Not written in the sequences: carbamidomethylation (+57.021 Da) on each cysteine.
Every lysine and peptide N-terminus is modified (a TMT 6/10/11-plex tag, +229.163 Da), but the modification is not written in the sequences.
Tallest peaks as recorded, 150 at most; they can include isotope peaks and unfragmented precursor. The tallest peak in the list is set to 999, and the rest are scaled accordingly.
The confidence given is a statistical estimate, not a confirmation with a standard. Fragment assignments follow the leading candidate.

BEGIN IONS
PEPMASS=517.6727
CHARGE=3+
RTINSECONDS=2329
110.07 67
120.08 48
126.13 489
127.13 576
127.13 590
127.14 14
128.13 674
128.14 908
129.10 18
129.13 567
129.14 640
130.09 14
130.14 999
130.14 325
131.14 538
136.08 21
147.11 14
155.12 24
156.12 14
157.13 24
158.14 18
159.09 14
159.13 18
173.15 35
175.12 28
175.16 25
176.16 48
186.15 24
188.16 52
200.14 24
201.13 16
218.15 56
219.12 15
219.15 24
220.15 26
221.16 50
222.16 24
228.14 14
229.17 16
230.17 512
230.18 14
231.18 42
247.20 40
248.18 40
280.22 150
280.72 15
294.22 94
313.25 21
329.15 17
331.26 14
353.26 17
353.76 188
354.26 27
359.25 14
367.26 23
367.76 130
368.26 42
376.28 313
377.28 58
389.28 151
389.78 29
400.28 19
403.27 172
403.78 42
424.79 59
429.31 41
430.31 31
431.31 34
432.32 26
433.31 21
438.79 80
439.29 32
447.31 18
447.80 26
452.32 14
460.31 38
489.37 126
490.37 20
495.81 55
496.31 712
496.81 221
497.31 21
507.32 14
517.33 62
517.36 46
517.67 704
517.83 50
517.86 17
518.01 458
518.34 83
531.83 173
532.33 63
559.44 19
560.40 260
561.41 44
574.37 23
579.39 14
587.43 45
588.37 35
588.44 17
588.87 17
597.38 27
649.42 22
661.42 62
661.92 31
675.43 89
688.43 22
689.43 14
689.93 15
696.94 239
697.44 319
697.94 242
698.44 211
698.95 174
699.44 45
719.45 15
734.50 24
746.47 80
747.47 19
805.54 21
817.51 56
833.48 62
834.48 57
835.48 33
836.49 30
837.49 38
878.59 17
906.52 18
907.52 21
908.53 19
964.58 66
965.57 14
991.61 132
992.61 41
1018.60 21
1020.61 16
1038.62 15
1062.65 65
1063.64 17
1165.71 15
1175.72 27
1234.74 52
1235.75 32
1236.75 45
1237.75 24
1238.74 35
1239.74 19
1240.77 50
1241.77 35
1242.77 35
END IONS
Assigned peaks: 120.08 -> immonium F, 126.13 -> reporter, 127.13 -> reporter, 127.13 -> reporter, 127.14 -> reporter, 128.13 -> reporter, 128.14 -> reporter, 129.13 -> reporter, 129.14 -> reporter, 130.14 -> reporter, 130.14 -> reporter, 131.14 -> reporter, 219.12 -> internal-FA, 230.17 -> whole tag, 231.18 -> whole tag iso1, 294.22 -> b1 2+, 329.15 -> internal-AADA, 359.25 -> y1-NH3, 367.76 -> b2 2+, 368.26 -> b2 2+ iso1, 376.28 -> y1, 377.28 -> y1 iso1, 403.27 -> b3 2+, 403.78 -> b3 2+ iso1, 438.79 -> b4 2+, 439.29 -> b4 2+ iso1, 489.37 -> y2, 490.37 -> y2 iso1, 496.31 -> b5 2+, 496.81 -> b5 2+ iso1, 497.31 -> b5 2+ iso2, 517.67 -> precursor 3+, 518.01 -> precursor 3+ iso1, 518.34 -> precursor 3+ iso2, 531.83 -> b6 2+, 532.33 -> b6 2+ iso1, 559.44 -> a1, 560.40 -> y3, 561.41 -> y3 iso1, 587.43 -> b1, 588.37 -> b7 2+, 588.44 -> b1 iso1, 588.87 -> b7 2+ iso1, 675.43 -> y4, 734.50 -> b2, 746.47 -> y5, 747.47 -> y5 iso1, 805.54 -> b3, 817.51 -> y6, 964.58 -> y7, 965.57 -> y7 iso1, 991.61 -> b5, 992.61 -> b5 iso1, 1062.65 -> b6, 1063.64 -> b6 iso1, 1175.72 -> b7
Sequence: KFAADAIK
Confidence: 99%
Close rivals: n/a
Chemical formula: C64[13C]12H126N13[15N]3O17
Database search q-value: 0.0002
Precursor neutral mass: 1549.996 Da
Stretches of unproven order: none

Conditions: The sample: organism: Mus musculus; material: skin; treatment: vehicle (propylene glycol, ethanol, water); time: 1 week; fraction: 4. Proteins were proteolysed with trypsin. These are HCD spectra acquired on Q Exactive.